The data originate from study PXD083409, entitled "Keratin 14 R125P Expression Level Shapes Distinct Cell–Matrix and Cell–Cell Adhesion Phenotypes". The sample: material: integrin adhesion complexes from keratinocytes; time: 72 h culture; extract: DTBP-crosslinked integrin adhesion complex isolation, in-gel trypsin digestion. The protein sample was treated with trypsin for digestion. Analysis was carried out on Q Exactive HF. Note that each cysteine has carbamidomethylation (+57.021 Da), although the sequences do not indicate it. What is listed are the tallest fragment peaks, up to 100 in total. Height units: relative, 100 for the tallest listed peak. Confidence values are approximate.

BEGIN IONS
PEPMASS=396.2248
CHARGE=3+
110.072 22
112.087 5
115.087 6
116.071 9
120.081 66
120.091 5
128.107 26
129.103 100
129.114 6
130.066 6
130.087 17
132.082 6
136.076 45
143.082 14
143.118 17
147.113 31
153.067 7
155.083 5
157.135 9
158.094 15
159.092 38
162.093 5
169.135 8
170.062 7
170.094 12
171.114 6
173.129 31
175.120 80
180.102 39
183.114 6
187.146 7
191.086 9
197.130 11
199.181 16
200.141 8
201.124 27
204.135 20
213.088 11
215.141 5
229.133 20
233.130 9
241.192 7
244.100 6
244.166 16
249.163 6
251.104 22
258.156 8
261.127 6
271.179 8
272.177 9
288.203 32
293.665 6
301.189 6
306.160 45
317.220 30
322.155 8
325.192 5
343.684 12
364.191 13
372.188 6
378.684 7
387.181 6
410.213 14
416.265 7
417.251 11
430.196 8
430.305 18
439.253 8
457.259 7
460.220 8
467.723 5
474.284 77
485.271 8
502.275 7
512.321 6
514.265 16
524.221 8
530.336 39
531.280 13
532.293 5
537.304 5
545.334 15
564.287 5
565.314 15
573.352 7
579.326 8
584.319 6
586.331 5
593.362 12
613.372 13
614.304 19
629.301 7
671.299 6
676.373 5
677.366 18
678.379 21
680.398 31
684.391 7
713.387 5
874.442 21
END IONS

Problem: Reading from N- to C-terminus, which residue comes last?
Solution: Arginine, written R.

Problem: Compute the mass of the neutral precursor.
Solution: From (m/z − 1.00728) × 3 we get 1185.653 Da.

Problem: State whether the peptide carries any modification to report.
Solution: No.

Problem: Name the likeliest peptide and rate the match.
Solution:
- LAKGDEVWLR - 99%

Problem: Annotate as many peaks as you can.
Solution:
- 175.120: y1
- 474.284: y3
- 159.092: imm W
- 288.203: y2
- 874.442: y7
- 229.133: y3-NH3++
- 158.094: y1-NH3
- 157.135: a2
- 271.179: y2-NH3
- 430.196: int(KGDE)
- 485.271: b5
- 684.391: y5-H2O
- 457.259: y3-NH3
- 573.352: y4
- 372.188: int(AKGD)
- 129.114: imm R
- 112.087: imm R-NH3
- 713.387: b7

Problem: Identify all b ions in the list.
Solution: b5 and b7.

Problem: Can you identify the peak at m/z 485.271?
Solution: The peak at m/z 485.271 is assigned to b5, which represents the first 5 residues (LAKGD), charge 1+.

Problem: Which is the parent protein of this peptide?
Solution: Complement C1q tumor necrosis factor-related protein 3 (C1QTNF3, Q9BXJ4), residues 212 to 221.